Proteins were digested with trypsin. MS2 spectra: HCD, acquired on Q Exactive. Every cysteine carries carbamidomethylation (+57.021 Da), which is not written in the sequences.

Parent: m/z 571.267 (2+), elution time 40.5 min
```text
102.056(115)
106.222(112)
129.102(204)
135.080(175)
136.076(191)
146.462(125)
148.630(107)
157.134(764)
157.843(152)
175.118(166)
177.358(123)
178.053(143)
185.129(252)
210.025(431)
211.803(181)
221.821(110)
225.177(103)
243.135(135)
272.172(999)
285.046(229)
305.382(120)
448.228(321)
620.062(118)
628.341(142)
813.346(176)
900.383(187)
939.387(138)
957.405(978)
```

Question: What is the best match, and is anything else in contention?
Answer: ALGSSYDWSR (0.99)

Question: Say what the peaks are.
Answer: 136.08 Y immonium, 157.13 a2, 175.12 y1, 185.13 b2, 448.23 y3, 813.35 y6, 900.38 y7, 939.39 y8-H2O, 957.41 y8

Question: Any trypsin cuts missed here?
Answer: There are none.

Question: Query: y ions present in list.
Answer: y1, y3, y6, y7 and y8.

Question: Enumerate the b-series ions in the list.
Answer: b2.